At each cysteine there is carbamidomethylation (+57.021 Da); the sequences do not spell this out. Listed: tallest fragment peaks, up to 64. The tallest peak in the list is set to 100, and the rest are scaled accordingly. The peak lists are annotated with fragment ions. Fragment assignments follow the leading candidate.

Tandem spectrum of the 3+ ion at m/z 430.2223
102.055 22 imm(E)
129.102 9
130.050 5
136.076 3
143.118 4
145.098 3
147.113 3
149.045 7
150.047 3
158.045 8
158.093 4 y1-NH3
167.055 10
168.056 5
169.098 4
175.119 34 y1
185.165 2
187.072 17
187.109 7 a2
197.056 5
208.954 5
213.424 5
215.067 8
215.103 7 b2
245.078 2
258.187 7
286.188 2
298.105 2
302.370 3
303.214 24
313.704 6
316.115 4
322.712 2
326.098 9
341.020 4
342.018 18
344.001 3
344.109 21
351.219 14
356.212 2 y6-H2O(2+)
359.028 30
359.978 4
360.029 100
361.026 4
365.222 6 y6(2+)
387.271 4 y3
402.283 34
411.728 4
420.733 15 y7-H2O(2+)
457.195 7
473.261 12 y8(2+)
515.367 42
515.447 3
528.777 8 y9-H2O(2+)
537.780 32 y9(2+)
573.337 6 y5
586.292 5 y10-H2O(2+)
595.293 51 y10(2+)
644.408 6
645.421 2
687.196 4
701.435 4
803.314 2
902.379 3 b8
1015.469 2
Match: VDESERGEVLR - 99%
Mods: none
Calculated mass: 1287.6419 Da
Matched intensity: 31%
Cleavages seen: 7 of 10
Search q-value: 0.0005
Protein match: Mitochondrial inner membrane i-AAA protease supercomplex subunit MGR3 (MGR3, Q04472)
Protein's organism: Saccharomyces cerevisiae
Order not fixed by the main ion series: S4-E5, G7-E8, V9-L10

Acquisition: Taxonomy: Saccharomyces cerevisiae. Recorded for this sample: material: isolated mitochondria; extract: digitonin-solubilised protein complexes, blue native gel slice; fraction: gel slice 113. The peptides result from digestion with trypsin. MS used: Orbitrap Exploris 480.